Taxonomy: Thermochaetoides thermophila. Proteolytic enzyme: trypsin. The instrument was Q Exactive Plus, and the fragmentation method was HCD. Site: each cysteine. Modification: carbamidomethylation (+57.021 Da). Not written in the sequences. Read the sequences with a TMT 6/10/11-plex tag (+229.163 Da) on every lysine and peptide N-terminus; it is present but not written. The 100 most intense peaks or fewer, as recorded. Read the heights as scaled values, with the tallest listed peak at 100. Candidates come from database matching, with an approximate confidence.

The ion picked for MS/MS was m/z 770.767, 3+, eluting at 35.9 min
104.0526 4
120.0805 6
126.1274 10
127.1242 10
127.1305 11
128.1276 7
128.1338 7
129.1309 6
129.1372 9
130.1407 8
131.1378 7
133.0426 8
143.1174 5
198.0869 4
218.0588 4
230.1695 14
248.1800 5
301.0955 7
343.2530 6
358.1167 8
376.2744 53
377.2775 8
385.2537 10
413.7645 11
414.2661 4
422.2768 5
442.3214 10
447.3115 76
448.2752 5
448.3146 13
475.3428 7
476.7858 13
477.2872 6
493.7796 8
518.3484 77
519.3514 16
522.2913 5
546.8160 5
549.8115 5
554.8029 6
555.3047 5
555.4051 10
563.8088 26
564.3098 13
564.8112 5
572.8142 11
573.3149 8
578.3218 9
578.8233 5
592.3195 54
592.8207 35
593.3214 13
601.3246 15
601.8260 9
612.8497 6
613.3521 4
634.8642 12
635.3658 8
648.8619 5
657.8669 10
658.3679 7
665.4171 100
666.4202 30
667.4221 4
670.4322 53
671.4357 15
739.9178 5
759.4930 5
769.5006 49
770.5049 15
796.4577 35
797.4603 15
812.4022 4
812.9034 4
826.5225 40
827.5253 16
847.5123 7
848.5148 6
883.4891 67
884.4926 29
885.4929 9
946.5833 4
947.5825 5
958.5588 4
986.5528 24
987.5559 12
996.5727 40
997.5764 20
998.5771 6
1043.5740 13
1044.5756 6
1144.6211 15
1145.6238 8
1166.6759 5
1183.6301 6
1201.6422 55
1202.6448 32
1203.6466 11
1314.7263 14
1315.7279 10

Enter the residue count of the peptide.
The peptide has 18 residues.

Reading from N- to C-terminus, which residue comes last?
K, that is, lysine.

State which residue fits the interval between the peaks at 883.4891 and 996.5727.
A gap of 113.0836 fits leucine or isoleucine (L/I), residue mass 113.0841.

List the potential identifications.
IVLDVGCGTGILSMFAAK
Est. probability: 0.99

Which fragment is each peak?
104.0526 (M immonium); 120.0805 (F immonium); 126.1274 (tag reporter); 127.1242 (tag reporter); 127.1305 (tag reporter); 128.1276 (tag reporter); 128.1338 (tag reporter); 129.1309 (tag reporter); 129.1372 (tag reporter); 130.1407 (tag reporter); 131.1378 (tag reporter); 133.0426 (C(cam) immonium); 218.0588 (GC internal); 230.1695 (tag ion); 343.2530 (b1); 376.2744 (y1); 377.2775 (y1 isotope); 442.3214 (b2); 447.3115 (y2); 448.3146 (y2 isotope); 518.3484 (y3); 519.3514 (y3 isotope); 546.8160 (y8-NH3++); 555.4051 (b3); 665.4171 (y4); 666.4202 (y4 isotope); 667.4221 (y4 2nd isotope); 670.4322 (b4); 671.4357 (b4 isotope); 796.4577 (y5); 797.4603 (y5 isotope); 826.5225 (b6); 827.5253 (b6 isotope); 883.4891 (y6); 884.4926 (y6 isotope); 885.4929 (y6 2nd isotope); 958.5588 (a7); 986.5528 (b7); 987.5559 (b7 isotope); 996.5727 (y7); 997.5764 (y7 isotope); 998.5771 (y7 2nd isotope); 1043.5740 (b8); 1044.5756 (b8 isotope); 1144.6211 (b9); 1145.6238 (b9 isotope); 1166.6759 (y9); 1183.6301 (b10-H2O); 1201.6422 (b10); 1202.6448 (b10 isotope); 1203.6466 (b10 2nd isotope); 1314.7263 (b11); 1315.7279 (b11 isotope)

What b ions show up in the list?
b1, b2, b3, b4, b6, b7, b8, b9, b10 and b11.

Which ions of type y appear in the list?
y1, y2, y3, y4, y5, y6, y7 and y9.